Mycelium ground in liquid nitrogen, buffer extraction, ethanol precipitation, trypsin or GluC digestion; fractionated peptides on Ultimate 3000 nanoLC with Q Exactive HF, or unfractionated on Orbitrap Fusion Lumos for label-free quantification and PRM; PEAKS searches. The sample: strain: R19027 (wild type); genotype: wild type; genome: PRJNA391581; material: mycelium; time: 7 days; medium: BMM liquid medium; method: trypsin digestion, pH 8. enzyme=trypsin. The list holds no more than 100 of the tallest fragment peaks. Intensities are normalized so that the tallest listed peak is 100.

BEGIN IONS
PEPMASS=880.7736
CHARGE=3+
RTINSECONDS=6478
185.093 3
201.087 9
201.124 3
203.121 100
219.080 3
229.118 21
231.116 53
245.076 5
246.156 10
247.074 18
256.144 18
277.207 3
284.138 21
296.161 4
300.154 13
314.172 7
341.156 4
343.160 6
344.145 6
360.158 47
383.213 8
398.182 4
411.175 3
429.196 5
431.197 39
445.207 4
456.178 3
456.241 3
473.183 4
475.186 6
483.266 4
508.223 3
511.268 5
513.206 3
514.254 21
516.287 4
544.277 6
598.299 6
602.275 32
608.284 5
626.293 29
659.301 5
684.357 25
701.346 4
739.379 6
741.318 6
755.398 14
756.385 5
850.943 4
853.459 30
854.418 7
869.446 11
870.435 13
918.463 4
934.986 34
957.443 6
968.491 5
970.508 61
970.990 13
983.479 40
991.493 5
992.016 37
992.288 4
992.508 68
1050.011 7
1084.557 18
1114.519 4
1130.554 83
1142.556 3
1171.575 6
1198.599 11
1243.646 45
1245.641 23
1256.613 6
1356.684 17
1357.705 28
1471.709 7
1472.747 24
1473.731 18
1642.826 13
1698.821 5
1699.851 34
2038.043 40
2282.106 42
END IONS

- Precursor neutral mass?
  Subtract 1.00728 from the m/z and multiply the result by 3: 2639.299 Da.

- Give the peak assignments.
  a2 = 203.12 | b2 = 231.12 | y2 = 246.16 | VEA internal = 300.15 | y5^2+ = 314.17 | GGLD internal = 343.16 | b3 = 360.16 | y3 = 383.21 | PWGG internal = 398.18 | EALD internal = 429.20 | b4 = 431.20 | PWGGL internal = 511.27 | y4 = 514.25 | a5 = 516.29 | b5 = 544.28 | PWGGLD internal = 626.29 | b6 = 659.30 | y6 = 684.36 | y7 = 755.40 | y8 = 869.45 | y9 = 983.48 | y18^2+ = 991.49 | y10 = 1130.55 | y11 = 1243.65

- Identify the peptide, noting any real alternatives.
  {"MVEALDPWGGLDIIFNNAGIMHAR": "99%"}

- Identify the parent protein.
  Uncharacterized protein (SMACR_05988, A0A8S8ZXA1), residues 77 to 100.